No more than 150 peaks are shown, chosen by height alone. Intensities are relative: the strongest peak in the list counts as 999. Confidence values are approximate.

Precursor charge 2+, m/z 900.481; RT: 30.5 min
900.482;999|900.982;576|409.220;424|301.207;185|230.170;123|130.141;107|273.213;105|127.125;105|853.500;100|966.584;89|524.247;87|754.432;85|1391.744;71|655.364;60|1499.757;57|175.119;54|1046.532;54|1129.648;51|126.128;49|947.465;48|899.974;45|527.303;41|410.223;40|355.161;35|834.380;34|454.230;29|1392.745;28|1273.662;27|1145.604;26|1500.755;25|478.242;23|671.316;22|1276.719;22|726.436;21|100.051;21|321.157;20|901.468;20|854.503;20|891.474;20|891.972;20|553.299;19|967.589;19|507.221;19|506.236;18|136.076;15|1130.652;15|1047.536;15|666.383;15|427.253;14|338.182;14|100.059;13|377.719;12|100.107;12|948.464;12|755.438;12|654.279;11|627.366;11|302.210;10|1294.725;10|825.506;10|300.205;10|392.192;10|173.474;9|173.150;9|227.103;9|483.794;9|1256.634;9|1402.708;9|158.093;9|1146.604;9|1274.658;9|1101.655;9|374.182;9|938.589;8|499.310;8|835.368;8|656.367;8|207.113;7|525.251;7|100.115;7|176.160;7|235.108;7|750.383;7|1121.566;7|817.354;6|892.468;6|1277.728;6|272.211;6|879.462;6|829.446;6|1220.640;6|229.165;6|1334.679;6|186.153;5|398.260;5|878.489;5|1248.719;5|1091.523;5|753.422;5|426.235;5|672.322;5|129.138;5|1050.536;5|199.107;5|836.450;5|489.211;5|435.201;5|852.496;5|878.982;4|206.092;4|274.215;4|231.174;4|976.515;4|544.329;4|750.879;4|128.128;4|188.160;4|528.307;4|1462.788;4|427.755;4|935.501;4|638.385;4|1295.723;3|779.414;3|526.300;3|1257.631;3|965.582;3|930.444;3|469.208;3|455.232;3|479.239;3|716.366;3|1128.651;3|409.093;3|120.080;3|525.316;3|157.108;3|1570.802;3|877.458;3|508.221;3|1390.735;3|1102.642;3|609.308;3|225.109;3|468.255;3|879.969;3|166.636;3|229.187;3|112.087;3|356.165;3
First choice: [TMT6plex]-APEQVVLYFN[Deamidated]AYR (confidence 99%)
Chemical formula: C82[13C]4H127N18[15N]O23 | Calculated monoisotopic mass: 1798.9457 Da | Bond coverage: 12 of 12 | Protein's organism: Chlamydomonas reinhardtii
Explained peaks:
112.087 R-NH3 immonium
120.080 F immonium
126.128 tag reporter
127.125 tag reporter
128.128 tag reporter
129.138 tag reporter
130.141 tag reporter
136.076 Y immonium
157.108 y1-H2O
158.093 y1-NH3
175.119 y1
199.107 int PE-CO
207.113 int AY-CO
227.103 int PE
230.170 whole tag
231.174 whole tag iso1
235.108 int AY
273.213 a1
274.215 a1 iso1
301.207 b1
302.210 b1 iso1
321.157 y2-NH3
338.182 y2
355.161 int PEQ
356.165 int PEQ iso1
392.192 y3-NH3
398.260 b2
409.220 y3
410.223 y3 iso1
454.230 int PEQV
455.232 int PEQV iso1
499.310 a3
506.236 y4-H2O
507.221 y4-NH3
508.221 y4-NH3 iso1
524.247 y4
525.251 y4 iso1
527.303 b3
528.307 b3 iso1
553.299 int PEQVV
627.366 a4
655.364 b4
656.367 b4 iso1
666.383 int PEQVVL
671.316 y5
672.322 y5 iso1
726.436 a5
750.383 y12 2+
750.879 y12 2+ iso1
754.432 b5
755.438 b5 iso1
817.354 y6-NH3
825.506 a6
834.380 y6
853.500 b6
854.503 b6 iso1
891.474 precursor-H2O 2+
891.972 precursor-H2O 2+ iso1
892.468 precursor-H2O 2+ iso2
900.482 precursor 2+
900.982 precursor 2+ iso1
930.444 y7-NH3
938.589 a7
947.465 y7
948.464 y7 iso1
966.584 b7
967.589 b7 iso1
1046.532 y8
1047.536 y8 iso1
1101.655 a8
1129.648 b8
1130.652 b8 iso1
1145.604 y9
1146.604 y9 iso1
1248.719 a9
1256.634 y10-NH3
1257.631 y10-NH3 iso1
1273.662 y10
1274.658 y10 iso1
1276.719 b9
1277.728 b9 iso1
1391.744 b10
1392.745 b10 iso1
1402.708 y11
1462.788 b11
1499.757 y12
1500.755 y12 iso1

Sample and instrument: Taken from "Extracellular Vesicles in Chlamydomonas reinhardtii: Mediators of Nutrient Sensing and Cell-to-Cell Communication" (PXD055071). Material from Chlamydomonas reinhardtii was analysed. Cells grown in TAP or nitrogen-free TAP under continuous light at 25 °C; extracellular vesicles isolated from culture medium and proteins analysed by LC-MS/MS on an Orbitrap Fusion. Recorded for this sample: material: extracellular vesicles from culture medium. Proteins were subjected to digestion with trypsin. Which instrument and fragmentation? Orbitrap Fusion and HCD.